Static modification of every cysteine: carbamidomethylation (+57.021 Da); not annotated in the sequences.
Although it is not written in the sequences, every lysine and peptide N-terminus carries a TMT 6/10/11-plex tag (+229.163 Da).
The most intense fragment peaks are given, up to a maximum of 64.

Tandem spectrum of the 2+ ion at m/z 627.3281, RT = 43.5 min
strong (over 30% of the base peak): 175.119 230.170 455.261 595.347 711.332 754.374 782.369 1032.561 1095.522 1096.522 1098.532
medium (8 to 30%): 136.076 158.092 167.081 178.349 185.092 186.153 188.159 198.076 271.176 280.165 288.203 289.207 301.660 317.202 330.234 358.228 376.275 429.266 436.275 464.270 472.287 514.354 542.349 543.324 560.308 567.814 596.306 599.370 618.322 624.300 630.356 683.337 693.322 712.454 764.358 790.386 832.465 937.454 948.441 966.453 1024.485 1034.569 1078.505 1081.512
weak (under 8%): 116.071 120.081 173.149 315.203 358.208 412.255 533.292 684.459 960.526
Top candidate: SFCSAPSLR
Assignment confidence: 0.99
Modified residues: only the fixed ones; Chemical formula: C51[13C]4H89N14[15N]O16S; Calculated monoisotopic mass: 1252.6437 Da; Precursor mass error: -1.6 ppm; Bonds covered: 7 of 8; Residues whose order the peaks leave open: P6-S7
Labelled peaks:
175.119,y1
288.203,y2
472.287,y4
543.324,y5
630.356,y6
790.386,y7
937.454,y8
317.202,b1
464.270,b2
624.300,b3
711.332,b4
782.369,b5
966.453,b7
158.092,y1-NH3
271.176,y2-NH3
358.208,y3-NH3
455.261,y4-NH3
693.322,b4-H2O
764.358,b5-H2O
948.441,b7-H2O
289.207,a1
436.275,a2
596.306,a3
683.337,a4
754.374,a5
618.322,p-H2O++
167.081,internal-PS-H2O
185.092,internal-PS
120.081,imm F
230.170,intact tag

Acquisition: Species listed for the study: Homo sapiens and Mus musculus. Recorded for this sample: material: patient-derived xenograft tumor; clinical group: ER-positive breast cancer; fraction: 04. For digestion, trypsin was used. Spectra were recorded on LTQ Orbitrap using HCD fragmentation.